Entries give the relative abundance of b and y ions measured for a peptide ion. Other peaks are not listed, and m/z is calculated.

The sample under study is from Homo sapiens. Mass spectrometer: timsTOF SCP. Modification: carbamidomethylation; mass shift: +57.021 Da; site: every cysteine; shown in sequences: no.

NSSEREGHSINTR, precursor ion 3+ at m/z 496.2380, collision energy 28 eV
449.194:1000 "b8++"
457.228:504 "y8++"
503.294:604 "y4"
590.326:856 "y5"
643.316:982 "y11++"
686.832:648 "y12++"
703.301:892 "b6"
760.322:387 "b7"

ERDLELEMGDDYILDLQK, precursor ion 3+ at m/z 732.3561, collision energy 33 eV
503.282:579 "y4"
616.366:579 "y5"
729.451:290 "y6"
733.809:877 "b12++"
756.389:667 "b6"
885.431:570 "b7"
1016.472:1000 "b8"
1179.589:562 "y10"

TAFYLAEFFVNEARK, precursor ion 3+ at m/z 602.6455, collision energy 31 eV
303.214:683 "y2"
320.160:641 "b3"
374.251:704 "y3"
432.240:408 "y7++"
483.224:338 "b4"
503.294:563 "y4"
505.775:584 "y8++"
570.296:578 "y9++"
605.814:1000 "y10++"
617.337:599 "y5"
662.356:77 "y11++"
716.405:556 "y6"
743.888:486 "y12++"
817.422:514 "y13++"
863.473:634 "y7"
1010.542:627 "y8"
1210.621:275 "y10"
1323.706:218 "y11"

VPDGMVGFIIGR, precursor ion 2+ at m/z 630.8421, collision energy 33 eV
458.309:621 "y4"
500.217:606 "b5"
599.286:496 "b6"
605.377:416 "y5"
662.398:606 "y6"
761.467:321 "y7"
803.376:701 "b8"
892.507:1000 "y8"
916.460:168 "b9"
1064.556:453 "y10"

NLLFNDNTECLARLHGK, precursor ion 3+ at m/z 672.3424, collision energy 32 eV
228.134:689 "b2"
341.211:721 "y6++"
341.218:397 "b3"
477.769:559 "y8++"
542.290:677 "y9++"
602.330:553 "b5"
610.378:410 "y5"
649.835:764 "y11++"
681.415:286 "y6"
707.349:1000 "y12++"
764.370:435 "y13++"
837.904:739 "y14++"
837.917:509 "b14++"
894.447:702 "y15++"
954.530:329 "y8"

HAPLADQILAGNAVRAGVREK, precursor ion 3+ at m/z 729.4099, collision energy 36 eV
419.240:504 "b4"
670.891:1000 "y13++"
848.976:756 "y16++"
989.563:945 "y19++"
1025.082:716 "y20++"

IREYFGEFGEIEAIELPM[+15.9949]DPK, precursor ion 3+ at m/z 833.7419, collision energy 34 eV
244.166:274 "y2"
359.193:366 "y3"
399.235:404 "b3"
423.207:243 "y7++"
479.749:466 "y8++"
515.268:469 "y9++"
521.753:431 "b8++"
550.264:373 "b9++"
562.298:267 "b4"
579.789:332 "y10++"
603.281:849 "y5"
614.785:548 "b10++"
636.331:322 "y11++"
671.327:336 "b11++"
709.367:147 "b5"
716.365:945 "y6"
735.849:688 "b12++"
766.388:158 "b6"
771.367:1000 "b13++"
802.897:229 "y14++"
827.909:418 "b14++"
845.407:822 "y7"
892.430:668 "b15++"
895.431:182 "b7"
948.973:322 "b16++"
958.491:431 "y8"
969.464:267 "y17++"
1029.529:305 "y9"
1042.499:171 "b8"
1071.017:387 "b18++"
1099.521:267 "b9"
1158.571:182 "y10"
1228.563:168 "b10"
1271.655:144 "y11"
1457.719:456 "y13"

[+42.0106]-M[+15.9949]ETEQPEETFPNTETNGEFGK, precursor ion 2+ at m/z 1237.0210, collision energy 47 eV
319.096:856 "b2"
351.203:560 "y3"
420.144:1000 "b3"
480.245:472 "y4"
537.267:592 "y5"
549.186:736 "b4"
651.310:896 "y6"
677.245:664 "b5"
752.357:680 "y7"
774.297:744 "b6"
881.400:632 "y8"
903.340:712 "b7"
982.448:432 "y9"
1032.383:576 "b8"
1133.430:72 "b9"
1193.543:496 "y11"
1280.499:368 "b10"